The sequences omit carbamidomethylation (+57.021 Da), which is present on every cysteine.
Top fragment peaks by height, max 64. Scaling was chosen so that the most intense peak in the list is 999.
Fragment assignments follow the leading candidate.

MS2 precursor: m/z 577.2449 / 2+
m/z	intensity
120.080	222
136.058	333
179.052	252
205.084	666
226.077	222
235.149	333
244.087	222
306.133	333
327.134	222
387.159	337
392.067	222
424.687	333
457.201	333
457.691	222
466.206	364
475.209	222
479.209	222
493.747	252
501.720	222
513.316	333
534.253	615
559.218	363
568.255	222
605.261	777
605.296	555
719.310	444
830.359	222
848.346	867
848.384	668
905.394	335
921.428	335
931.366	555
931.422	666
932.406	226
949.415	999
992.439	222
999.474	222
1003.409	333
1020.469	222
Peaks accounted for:
120.080	imm. F
205.084	y2
306.133	y3
387.159	b3
424.687	b7 2+
466.206	b8-H2O 2+
475.209	b8 2+
501.720	b9-H2O 2+
605.261	b5
719.310	b6
830.359	b7-H2O
848.346	b7
949.415	b8
1003.409	b9-NH3
Possible peptides:
- RDDFANETAD: 95%
Formula: C46H68N14O21
Theoretical neutral mass: 1152.4683 Da
Error: +6.0 ppm
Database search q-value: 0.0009
Species: Escherichia coli
Precursor neutral mass: 1152.475 Da
Cleavage: one end was not made by the enzyme

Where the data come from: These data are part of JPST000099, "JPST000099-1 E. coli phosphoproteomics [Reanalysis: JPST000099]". Sample source (organism): Escherichia coli. The sample: extract: phosphopeptide enrichment. Cleaved with trypsin. Instrument of acquisition: TripleTOF 5600.